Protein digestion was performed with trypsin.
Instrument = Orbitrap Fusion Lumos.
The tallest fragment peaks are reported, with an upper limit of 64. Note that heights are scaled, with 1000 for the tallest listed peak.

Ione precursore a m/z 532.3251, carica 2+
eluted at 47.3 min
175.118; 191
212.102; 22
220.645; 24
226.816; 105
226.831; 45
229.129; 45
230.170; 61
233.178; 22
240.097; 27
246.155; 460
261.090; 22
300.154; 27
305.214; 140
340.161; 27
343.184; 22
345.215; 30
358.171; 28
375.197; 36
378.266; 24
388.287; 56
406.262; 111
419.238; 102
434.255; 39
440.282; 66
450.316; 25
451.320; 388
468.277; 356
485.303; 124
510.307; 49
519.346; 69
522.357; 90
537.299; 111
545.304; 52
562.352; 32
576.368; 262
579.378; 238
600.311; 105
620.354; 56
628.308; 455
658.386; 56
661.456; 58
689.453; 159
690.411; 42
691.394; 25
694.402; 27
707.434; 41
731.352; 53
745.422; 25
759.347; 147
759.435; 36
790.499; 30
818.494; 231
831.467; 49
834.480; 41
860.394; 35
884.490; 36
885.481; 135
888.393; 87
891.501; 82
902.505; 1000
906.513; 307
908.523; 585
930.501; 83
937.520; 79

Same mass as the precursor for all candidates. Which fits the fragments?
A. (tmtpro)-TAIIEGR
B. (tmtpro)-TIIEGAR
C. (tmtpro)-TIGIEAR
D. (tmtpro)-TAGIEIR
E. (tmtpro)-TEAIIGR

C, peptide (tmtpro)-TIGIEAR. The counts of b and y ions that match are 3 for A, 7 for B, 10 for C, 3 for D and 3 for E.

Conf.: 99%
Peak identities:
175.118: y1
246.155: y2
375.197: y3
545.304: y5
658.386: y6
406.262: b1
519.346: b2
576.368: b3
689.453: b4
818.494: b5
229.129: y2-NH3
358.171: y3-NH3
378.266: a1
661.456: a4
790.499: a5
300.154: internal GIE
305.214: cleaved tag